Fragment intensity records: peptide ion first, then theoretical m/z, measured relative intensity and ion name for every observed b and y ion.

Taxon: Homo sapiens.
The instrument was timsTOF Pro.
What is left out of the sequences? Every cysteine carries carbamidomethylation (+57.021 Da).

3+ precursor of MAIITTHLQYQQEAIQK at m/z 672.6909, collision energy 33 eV
[
MZ:275.171; int:53.1; ion:y2
MZ:459.293; int:51.6; ion:y4
MZ:530.301; int:64.1; ion:b5
MZ:588.335; int:28.1; ion:y5
MZ:693.362; int:51.6; ion:y11(2+)
MZ:768.407; int:55.5; ion:b7
MZ:794.410; int:71.9; ion:y13(2+)
MZ:850.952; int:67.2; ion:y14(2+)
MZ:881.491; int:54.7; ion:b8
MZ:907.494; int:74.2; ion:y15(2+)
MZ:943.013; int:63.3; ion:y16(2+)
MZ:1135.574; int:100.0; ion:y9
]

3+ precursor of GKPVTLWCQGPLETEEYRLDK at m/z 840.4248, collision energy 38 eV
[
MZ:531.325; int:56.8; ion:y4
MZ:564.287; int:42.1; ion:b10(2+)
MZ:591.786; int:100.0; ion:y9(2+)
MZ:596.377; int:28.9; ion:b6
MZ:696.854; int:73.6; ion:y11(2+)
MZ:725.365; int:42.7; ion:y12(2+)
MZ:823.431; int:67.5; ion:y6
MZ:869.409; int:43.7; ion:y14(2+)
MZ:942.487; int:58.9; ion:b8
MZ:962.449; int:73.6; ion:y15(2+)
MZ:1018.991; int:69.5; ion:y16(2+)
MZ:1053.521; int:29.4; ion:y8
MZ:1069.515; int:50.8; ion:y17(2+)
MZ:1070.545; int:25.4; ion:b9
MZ:1119.049; int:47.7; ion:y18(2+)
MZ:1167.575; int:45.7; ion:y19(2+)
MZ:1182.564; int:59.9; ion:y9
MZ:1449.722; int:31.0; ion:y12
MZ:1577.781; int:34.0; ion:y13
]

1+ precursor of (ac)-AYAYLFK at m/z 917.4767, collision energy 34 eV
[
MZ:277.118; int:11.5; ion:b2
MZ:348.155; int:87.5; ion:b3
MZ:407.265; int:100.0; ion:y3
MZ:511.219; int:86.5; ion:b4
MZ:570.329; int:81.2; ion:y4
MZ:624.303; int:86.5; ion:b5
MZ:641.366; int:28.1; ion:y5
MZ:771.371; int:11.5; ion:b6
]

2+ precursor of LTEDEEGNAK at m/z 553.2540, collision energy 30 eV
[
MZ:389.214; int:68.3; ion:y4
MZ:518.257; int:66.7; ion:y5
MZ:647.299; int:55.3; ion:y6
MZ:762.326; int:55.3; ion:y7
MZ:891.369; int:82.1; ion:y8
MZ:992.417; int:100.0; ion:y9
]

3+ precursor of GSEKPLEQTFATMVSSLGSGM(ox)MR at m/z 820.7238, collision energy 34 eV
[
MZ:453.195; int:46.3; ion:y3
MZ:510.216; int:33.3; ion:y4
MZ:559.280; int:87.6; ion:b10(2+)
MZ:594.798; int:35.2; ion:b11(2+)
MZ:597.248; int:34.0; ion:y5
MZ:645.322; int:61.7; ion:b12(2+)
MZ:654.270; int:42.0; ion:y6
MZ:741.378; int:51.9; ion:b7
MZ:760.377; int:81.5; ion:b14(2+)
MZ:767.354; int:100.0; ion:y7
MZ:854.386; int:72.2; ion:y8
MZ:860.397; int:6.2; ion:y16(2+)
MZ:941.418; int:19.1; ion:y9
MZ:975.977; int:21.0; ion:b19(2+)
MZ:1040.486; int:37.6; ion:y10
MZ:1171.527; int:35.8; ion:y11
MZ:1272.574; int:71.0; ion:y12
MZ:1591.728; int:21.0; ion:y15
]

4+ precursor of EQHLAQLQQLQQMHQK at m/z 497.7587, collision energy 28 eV
[
MZ:395.167; int:100.0; ion:b3
MZ:412.230; int:31.9; ion:y3
MZ:508.251; int:79.2; ion:b4
MZ:543.271; int:6.9; ion:y4
MZ:579.289; int:71.5; ion:b5
MZ:595.320; int:97.2; ion:b10(2+)
MZ:671.329; int:64.6; ion:y5
MZ:707.347; int:50.7; ion:b6
MZ:799.388; int:66.0; ion:y6
MZ:912.472; int:44.4; ion:y7
]